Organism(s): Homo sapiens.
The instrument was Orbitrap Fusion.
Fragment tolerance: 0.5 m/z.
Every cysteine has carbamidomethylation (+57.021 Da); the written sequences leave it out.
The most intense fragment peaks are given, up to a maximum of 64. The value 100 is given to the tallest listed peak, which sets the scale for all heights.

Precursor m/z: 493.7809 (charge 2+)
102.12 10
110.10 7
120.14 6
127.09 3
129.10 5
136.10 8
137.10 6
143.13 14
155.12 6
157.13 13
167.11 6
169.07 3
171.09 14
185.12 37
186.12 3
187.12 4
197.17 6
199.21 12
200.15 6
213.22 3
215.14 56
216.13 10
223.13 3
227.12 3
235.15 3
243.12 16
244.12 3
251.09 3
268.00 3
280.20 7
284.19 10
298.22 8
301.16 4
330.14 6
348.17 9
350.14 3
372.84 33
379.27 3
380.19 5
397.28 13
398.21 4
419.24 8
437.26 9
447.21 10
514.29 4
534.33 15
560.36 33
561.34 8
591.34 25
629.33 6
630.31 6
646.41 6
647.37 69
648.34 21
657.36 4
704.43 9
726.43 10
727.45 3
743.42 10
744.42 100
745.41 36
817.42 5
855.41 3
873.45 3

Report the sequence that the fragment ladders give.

The neutral mass is 985.547 Da for the 2+ precursor at m/z 493.7809.

y series from the C-terminal end, starting value H2O + H+ (19.018):
y 185.12: +166.10 = unidentified residues
y 298.22: +113.10 = L/I
y 397.28: +99.06 = V
y 560.36: +163.08 = Y
y 647.37: +87.01 = S
y 744.42: +97.05 = P
y 873.45: +129.03 = E
Last y -> MH+ (whole peptide): 113.10 = L/I

These steps get as far as LEPSYVL[166.10 Da], leaving the gaps open. Mass does not tell L from I, so L stands for either.

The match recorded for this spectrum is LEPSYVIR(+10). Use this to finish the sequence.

R(+10) accounts for the 166.10 gap (calc. 166.109).
The whole peptide comes to 985.547 Da, against 985.547 measured.

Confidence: confident, 99%
Peak annotations:
744.42 → y6
647.37 → y5
215.14 → a2
185.12 → y1
745.41 → y6 M+1
560.36 → y4
372.84 → y6(2+)
648.34 → y5 M+1
243.12 → b2
397.28 → y3
726.43 → y6-H2O
437.26 → y7(2+)
561.34 → y4 M+1
298.22 → y2
136.10 → Imm-Y
280.20 → y2-H2O
167.11 → y1-H2O
629.33 → y5-H2O
380.19 → y3-NH3
398.21 → y3 M+1
379.27 → y3-H2O
855.41 → y7-H2O
873.45 → y7